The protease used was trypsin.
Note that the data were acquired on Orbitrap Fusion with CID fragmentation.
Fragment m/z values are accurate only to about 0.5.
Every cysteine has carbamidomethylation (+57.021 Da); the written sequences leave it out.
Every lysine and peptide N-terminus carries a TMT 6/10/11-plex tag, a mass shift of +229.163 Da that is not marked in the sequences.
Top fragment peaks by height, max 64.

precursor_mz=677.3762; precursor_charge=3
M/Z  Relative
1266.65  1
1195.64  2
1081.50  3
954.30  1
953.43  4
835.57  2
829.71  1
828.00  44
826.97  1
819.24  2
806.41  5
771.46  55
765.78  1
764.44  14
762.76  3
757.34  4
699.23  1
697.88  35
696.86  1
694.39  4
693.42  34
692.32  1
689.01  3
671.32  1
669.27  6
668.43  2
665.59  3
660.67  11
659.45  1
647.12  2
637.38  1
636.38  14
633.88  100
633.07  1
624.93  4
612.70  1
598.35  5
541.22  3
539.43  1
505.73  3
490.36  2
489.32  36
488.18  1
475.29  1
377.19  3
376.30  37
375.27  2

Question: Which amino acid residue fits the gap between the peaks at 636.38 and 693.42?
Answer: The step is 57.04; glycine (G) has residue mass 57.02 and matches it.

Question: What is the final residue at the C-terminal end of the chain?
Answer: Lysine [K].

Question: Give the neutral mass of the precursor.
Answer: The m/z less the proton mass (1.00728), all multiplied by 3, is 2029.107 Da.

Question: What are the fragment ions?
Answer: y1 (376.30), y1 isotope (377.19), y2 (489.32), y2 isotope (490.36), b7++ (505.73), b8++ (541.22), b9++ (598.35), b10-H2O++ (624.93), b10++ (633.88), y3 (636.38), y3 isotope (637.38), b12-H2O++ (689.01), y4 (693.42), y4 isotope (694.39), b12++ (697.88), y5 (764.44), b13++ (771.46), b5 (806.41), b14++ (828.00), b6 (953.43), b6 isotope (954.30), b8 (1081.50), b10 (1266.65)

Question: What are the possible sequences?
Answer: GQDYLFGANAAGFLK
Match probability: 0.99
Next best: none

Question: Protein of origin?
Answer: Glutamate dehydrogenase (PAPYR_6291, A0ABQ8UHX7), residues 422 to 436; number of other genes with the same peptide: 1.

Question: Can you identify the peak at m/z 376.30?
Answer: Peak at m/z 376.30, assigned y1: the last residue (K), charge 1+.